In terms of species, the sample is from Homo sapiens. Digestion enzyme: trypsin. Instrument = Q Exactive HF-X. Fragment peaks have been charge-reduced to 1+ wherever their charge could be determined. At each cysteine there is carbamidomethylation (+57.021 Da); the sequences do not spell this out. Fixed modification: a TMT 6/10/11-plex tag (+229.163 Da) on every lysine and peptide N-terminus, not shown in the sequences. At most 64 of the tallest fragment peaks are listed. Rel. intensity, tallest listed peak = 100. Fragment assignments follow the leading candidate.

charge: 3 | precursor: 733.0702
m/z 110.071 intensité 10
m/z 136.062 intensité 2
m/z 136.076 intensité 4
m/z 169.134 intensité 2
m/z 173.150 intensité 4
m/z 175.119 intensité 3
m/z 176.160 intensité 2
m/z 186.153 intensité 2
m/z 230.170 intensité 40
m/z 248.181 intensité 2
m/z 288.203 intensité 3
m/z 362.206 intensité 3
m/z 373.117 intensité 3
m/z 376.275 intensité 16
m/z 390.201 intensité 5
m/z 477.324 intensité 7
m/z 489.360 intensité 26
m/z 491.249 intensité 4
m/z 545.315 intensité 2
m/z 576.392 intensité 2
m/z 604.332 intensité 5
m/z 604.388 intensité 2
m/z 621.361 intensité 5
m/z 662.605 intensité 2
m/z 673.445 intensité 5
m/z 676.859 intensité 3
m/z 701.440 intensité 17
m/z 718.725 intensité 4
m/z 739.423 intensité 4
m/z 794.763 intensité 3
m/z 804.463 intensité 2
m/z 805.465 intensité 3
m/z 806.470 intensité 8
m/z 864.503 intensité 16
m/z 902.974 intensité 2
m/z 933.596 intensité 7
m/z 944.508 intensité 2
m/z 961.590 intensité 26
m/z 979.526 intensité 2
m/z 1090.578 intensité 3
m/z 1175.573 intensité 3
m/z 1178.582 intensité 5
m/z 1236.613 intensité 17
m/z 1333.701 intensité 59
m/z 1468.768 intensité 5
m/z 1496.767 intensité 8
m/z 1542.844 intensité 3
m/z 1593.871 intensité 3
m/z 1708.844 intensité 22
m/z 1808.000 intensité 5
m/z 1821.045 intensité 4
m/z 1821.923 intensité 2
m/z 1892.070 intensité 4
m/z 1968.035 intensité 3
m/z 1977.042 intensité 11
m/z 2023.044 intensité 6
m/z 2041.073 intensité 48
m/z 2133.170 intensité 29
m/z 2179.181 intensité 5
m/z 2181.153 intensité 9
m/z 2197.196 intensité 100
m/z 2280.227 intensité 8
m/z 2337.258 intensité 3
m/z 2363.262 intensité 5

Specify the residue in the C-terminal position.
Lysine (K).

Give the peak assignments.
imm(Y) at 136.076, intact tag at 230.170, a1 at 362.206, internal PCD at 373.117, y1 at 376.275, b1 at 390.201, y2 at 489.360, b2 at 491.249, b3 at 604.332, y3 at 604.388, y4 at 701.440, y5 at 864.503, a4 at 933.596, b4 at 961.590, y6 at 979.526, y8 at 1236.613, b7 at 1333.701, a8 at 1468.768, b8 at 1496.767, y9 at 1593.871, b10 at 1708.844, y11 at 1808.000, b11 at 1821.923, parent at 2197.196

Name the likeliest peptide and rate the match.
CTLKPCDYPDIK
Assignment confidence: confident

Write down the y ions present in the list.
y1, y2, y3, y4, y5, y6, y8, y9 and y11.

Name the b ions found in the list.
b1, b2, b3, b4, b7, b8, b10 and b11.

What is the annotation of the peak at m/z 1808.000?
m/z 1808.000 is due to y11, that is, the last 11 residues (TLKPCDYPDIK), charge 1+.